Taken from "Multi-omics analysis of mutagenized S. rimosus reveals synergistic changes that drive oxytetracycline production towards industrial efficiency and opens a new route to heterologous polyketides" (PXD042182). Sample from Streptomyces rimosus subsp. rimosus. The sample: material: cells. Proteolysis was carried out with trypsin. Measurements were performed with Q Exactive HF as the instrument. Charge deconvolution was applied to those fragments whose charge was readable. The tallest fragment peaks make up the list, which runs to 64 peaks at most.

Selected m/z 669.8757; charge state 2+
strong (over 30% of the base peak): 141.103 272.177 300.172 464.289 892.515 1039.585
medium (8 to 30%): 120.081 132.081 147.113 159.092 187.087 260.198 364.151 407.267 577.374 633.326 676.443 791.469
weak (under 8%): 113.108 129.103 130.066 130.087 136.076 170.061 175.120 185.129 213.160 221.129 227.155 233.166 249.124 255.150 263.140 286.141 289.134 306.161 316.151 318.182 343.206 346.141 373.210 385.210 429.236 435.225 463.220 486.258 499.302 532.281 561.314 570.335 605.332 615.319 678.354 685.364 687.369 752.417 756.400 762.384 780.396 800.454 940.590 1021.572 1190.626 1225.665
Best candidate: LWFTDVLGFLK (99%)
PTMs: none; Chemical formula: C68H99N13O15; Calculated monoisotopic mass: 1337.7384 Da; Mass error: -1.1 ppm; Backbone bonds with an ion: 10 of 10; Source protein: Glutamine synthetase 2 (glnA2, A0ABY3Z964)
Identified fragments:
- 1039.59: y9
- 272.18: a2
- 300.17: b2
- 892.52: y8
- 464.29: y4
- 120.08: F immonium
- 159.09: W immonium
- 577.37: y5
- 676.44: y6
- 791.47: y7
- 407.27: y3
- 147.11: y1
- 260.20: y2
- 364.15: int(FTD)
- 318.18: int(LGF)
- 1021.57: y9-H2O
- 129.10: y1-H2O
- 1225.67: y10
- 463.22: int(FTDV)
- 316.15: int(TDV)
- 762.38: b6
- 130.09: y1-NH3
- 346.14: int(FTD-H2O)
- 249.12: int(FT)
- 429.24: int(TDVL)
- 385.21: int(DVLG)
- 221.13: int(FT-CO)
- 213.16: int(VL)